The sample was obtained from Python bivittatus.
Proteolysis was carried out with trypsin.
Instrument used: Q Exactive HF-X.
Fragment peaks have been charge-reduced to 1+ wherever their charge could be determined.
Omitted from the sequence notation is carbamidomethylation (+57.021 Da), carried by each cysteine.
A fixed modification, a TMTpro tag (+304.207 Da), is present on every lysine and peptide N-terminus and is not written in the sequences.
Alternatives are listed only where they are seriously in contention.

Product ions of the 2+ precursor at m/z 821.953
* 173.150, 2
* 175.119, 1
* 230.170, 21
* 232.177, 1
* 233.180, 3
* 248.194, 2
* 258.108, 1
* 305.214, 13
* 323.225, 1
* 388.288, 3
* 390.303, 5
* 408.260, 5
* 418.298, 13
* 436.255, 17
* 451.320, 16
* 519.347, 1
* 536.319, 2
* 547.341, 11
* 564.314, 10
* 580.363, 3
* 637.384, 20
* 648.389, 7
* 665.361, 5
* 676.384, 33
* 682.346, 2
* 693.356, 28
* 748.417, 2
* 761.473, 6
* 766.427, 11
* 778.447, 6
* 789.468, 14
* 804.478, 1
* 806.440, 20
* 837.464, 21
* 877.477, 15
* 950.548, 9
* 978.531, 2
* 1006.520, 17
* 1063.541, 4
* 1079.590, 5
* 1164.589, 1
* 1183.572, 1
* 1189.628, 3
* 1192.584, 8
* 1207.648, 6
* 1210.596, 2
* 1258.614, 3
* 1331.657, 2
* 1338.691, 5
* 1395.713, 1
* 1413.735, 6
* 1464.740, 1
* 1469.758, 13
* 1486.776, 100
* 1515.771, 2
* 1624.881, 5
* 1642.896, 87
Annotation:
mz,ion
258.108,internal AEG
305.214,tag ion
408.260,a1
436.255,b1
451.320,y1
536.319,a2
564.314,b2
580.363,y2
637.384,y3
665.361,a3
693.356,b3
748.417,y4-H2O
766.427,y4
778.447,a4
806.440,b4
837.464,y5
877.477,b5
950.548,y6
978.531,a6
1006.520,b6
1063.541,b7
1079.590,y7
1164.589,a8
1189.628,y8-H2O
1192.584,b8
1207.648,y8
1642.896,prec
Sequences that fit: {"MQEIAEGEK": "99%"}
PTMs: only the fixed ones | Molecular formula: C58[13C]14H121N13[15N]4O23S | Calculated monoisotopic mass: 1641.8893 Da | Matched intensity: 56% | Protein: Flotillin (FLOT2, A0A9F2WM40) | Protein's organism: Python bivittatus | Precursor neutral mass: 1641.891 Da